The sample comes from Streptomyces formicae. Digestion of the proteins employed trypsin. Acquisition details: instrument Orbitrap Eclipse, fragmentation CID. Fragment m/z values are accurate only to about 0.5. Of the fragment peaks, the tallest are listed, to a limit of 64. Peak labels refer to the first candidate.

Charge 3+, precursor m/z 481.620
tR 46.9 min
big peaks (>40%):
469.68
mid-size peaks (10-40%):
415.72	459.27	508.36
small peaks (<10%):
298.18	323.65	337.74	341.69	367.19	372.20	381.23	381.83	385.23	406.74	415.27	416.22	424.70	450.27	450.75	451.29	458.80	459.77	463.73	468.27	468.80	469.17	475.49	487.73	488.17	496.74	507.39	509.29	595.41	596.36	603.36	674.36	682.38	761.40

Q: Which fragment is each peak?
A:
b8-H2O++ 459.27
y2 508.36
b7-H2O++ 415.72
y3 595.41
b8++ 468.27
y1 451.29
b6++ 381.23
y2 isotope 509.29
b7++ 424.70
b5 674.36
y4++ 341.69
b6 761.40
b5++ 337.74
y3 isotope 596.36

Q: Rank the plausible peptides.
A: [TMTpro]-AGLGASSSGK[TMTpro], secure, 99%